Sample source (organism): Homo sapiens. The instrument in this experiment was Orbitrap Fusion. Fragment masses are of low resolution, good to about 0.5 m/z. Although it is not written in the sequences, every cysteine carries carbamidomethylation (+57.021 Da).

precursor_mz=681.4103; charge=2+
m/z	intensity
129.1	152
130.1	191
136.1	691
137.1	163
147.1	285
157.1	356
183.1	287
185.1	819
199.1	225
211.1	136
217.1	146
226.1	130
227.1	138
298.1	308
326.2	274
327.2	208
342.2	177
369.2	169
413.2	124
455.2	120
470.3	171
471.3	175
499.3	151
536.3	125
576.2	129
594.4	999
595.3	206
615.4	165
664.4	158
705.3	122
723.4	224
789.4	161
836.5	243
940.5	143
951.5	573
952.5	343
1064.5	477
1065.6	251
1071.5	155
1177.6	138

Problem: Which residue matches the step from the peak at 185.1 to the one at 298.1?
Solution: Observed difference: 113.0. Matching residue: leucine or isoleucine (L/I). Residue mass: 113.1.

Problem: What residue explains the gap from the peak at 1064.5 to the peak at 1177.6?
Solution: Difference 113.1, in line with leucine or isoleucine (L/I) (residue mass 113.1).

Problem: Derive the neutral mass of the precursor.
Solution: 1360.806 Da, which is the difference m/z − 1.00728 multiplied by 2.

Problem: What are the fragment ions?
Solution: 157.1 [a2], 185.1 [b2], 298.1 [b3], 369.2 [y3], 576.2 [y5-H2O], 594.4 [y5], 595.3 [y5 iso1], 705.3 [y6-H2O], 723.4 [y6], 836.5 [y7], 951.5 [y8], 952.5 [y8 iso1], 1064.5 [y9], 1065.6 [y9 iso1], 1177.6 [y10]

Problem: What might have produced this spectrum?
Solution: IAILDIEPQTLK[Label:13C(6)15N(2)] 99%

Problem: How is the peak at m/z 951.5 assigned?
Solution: m/z 951.5 is labelled y8, which refers to the last 8 residues (DIEPQTLK), charge 1+.

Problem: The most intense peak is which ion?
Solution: Peak m/z 594.4 -> y5: the last 5 residues (PQTLK), charge 1+.